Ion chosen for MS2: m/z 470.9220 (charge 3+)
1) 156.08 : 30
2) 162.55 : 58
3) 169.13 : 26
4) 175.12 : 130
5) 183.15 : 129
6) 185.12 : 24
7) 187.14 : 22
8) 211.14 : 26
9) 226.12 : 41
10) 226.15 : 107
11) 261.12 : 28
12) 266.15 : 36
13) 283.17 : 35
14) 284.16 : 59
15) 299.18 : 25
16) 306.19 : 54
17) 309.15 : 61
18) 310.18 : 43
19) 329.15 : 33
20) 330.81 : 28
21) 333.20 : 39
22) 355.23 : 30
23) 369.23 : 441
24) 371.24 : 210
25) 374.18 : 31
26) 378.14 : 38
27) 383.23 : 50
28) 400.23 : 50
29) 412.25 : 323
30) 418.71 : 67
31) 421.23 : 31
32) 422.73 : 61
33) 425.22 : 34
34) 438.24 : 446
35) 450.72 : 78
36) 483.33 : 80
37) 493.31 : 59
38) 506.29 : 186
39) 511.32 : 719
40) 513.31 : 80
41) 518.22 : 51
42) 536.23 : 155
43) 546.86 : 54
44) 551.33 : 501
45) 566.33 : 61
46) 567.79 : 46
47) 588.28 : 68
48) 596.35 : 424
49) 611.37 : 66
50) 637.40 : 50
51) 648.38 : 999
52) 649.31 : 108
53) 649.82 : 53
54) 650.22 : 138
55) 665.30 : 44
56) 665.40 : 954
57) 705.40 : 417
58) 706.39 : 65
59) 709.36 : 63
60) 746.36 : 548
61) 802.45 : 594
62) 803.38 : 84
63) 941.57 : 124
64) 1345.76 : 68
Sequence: KPSVVPGPIS(ph)PPR (99%)
Calculated mass: 1409.7432 Da | Error: +0.7 ppm | Bond coverage: 9 of 12 | Termini: one end was not made by the enzyme | Order not fixed by the main ion series: K1-P2, S3-V4
Peak annotations:
y1+ 175.12
int(PI-CO) 183.15
y3++ 185.12
int(PI) 211.14
b2+ 226.15
int(PSV-H2O) 266.15
int(PSV) 284.16
b7++ 333.20
y3+ 369.23
int(PIS(ph)) 378.14
int(PSVV) 383.23
b4+ 412.25
y4-H3PO4+ 438.24
y8++ 450.72
a5+ 483.33
b5-H2O+ 493.31
b5+ 511.32
y4+ 536.23
y5-H3PO4+ 551.33
a7+ 637.40
y5+ 649.31
b7+ 665.40
y7-H3PO4+ 705.40
y6+ 746.36
y8-H3PO4+ 802.45
y7+ 803.38

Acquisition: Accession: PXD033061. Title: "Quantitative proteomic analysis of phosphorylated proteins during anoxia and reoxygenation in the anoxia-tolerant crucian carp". Source species: Carassius carassius. The sample was digested using trypsin. Data acquired on Q Exactive.